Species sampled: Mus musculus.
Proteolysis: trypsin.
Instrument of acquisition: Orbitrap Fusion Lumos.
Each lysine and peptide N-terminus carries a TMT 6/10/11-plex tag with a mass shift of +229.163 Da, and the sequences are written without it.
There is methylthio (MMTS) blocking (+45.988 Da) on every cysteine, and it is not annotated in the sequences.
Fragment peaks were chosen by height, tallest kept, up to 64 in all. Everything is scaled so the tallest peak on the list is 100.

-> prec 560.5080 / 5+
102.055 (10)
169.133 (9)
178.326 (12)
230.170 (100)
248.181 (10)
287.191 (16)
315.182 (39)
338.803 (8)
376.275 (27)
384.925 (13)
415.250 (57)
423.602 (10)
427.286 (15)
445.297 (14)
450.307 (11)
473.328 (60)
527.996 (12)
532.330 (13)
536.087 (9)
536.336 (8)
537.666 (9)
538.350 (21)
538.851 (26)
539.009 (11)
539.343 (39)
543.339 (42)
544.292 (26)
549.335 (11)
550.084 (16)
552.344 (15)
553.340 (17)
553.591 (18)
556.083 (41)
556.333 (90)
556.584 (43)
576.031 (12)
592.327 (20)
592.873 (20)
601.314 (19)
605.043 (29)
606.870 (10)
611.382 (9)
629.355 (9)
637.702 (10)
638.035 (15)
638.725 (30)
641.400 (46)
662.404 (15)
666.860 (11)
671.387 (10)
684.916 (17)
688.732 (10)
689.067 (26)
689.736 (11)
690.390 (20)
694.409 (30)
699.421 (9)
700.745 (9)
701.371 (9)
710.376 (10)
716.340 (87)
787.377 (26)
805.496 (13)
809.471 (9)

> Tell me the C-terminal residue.
Lysine, K.

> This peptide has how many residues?
18 residues long.

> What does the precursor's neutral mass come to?
With 1.00728 as the proton mass, (m/z − 1.00728) × 5 = 2797.504 Da.

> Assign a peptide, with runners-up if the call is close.
GQEGDATSKSPVGEKS(ph)PK
Confidence: 0.99

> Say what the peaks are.
tag ion (230.170) | b5 (716.340) | y2 (473.328) | b2 (415.250) | y8-98^2+ (641.400) | y6-98^2+ (543.339) | y1 (376.275) | b3 (544.292) | b6 (787.377) | y6^2+ (592.327) | y7-98^2+ (592.873) | y8^2+ (690.390) | b4 (601.314) | y9-98^2+ (684.916) | b1 (287.191) | y11^3+ 13C (638.035) | internal SKS (532.330) | b9^2+ (666.860) | y4-98^2+ (450.307) | b10^2+ (710.376) | imm E (102.055) | y12^3+ (671.387) | y11^3+ (637.702) | b10-18^2+ (701.371)

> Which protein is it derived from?
Periaxin (Prx, O55103), residues 1322 to 1339.